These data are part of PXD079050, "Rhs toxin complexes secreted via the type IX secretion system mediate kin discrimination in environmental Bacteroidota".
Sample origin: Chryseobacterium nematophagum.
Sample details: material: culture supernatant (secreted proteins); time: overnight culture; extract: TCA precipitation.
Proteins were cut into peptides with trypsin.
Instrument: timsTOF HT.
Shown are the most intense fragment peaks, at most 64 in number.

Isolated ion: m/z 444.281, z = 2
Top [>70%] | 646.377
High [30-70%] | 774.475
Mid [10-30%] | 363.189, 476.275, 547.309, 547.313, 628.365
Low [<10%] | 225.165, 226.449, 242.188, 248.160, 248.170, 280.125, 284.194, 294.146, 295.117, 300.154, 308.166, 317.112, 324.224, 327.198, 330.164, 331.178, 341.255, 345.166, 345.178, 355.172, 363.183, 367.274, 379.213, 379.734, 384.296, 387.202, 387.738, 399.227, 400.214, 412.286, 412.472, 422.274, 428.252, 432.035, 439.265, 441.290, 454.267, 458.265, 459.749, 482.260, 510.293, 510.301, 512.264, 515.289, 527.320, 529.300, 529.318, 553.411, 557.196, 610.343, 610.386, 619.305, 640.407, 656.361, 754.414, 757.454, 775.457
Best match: LKVALDTK, 0.99
Modified residues: none
Theoretical neutral mass: 886.5488 Da
Cleavages seen: 6 of 7
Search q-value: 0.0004
Protein match: Phosphoribosylformylglycinamidine cyclo-ligase (purM, A0A3M7THI9)
Position in protein: 66-73
Observed mass: 886.547 Da
Residues whose order the peaks leave open: T7-K8
Ions assigned:
242.19	b_2
248.16	y_2
300.15	internal ALD
324.22	b_3-NH3
330.16	internal LDT
341.26	b_3
345.18	y_3-H2O
363.19	y_3
384.30	a_4
387.74	y_7++
399.23	internal VALD
412.29	b_4
458.27	y_4-H2O
476.28	y_4
529.30	y_5-H2O
547.31	y_5
628.37	y_6-H2O
640.41	b_6
646.38	y_6
757.45	y_7-NH3
774.48	y_7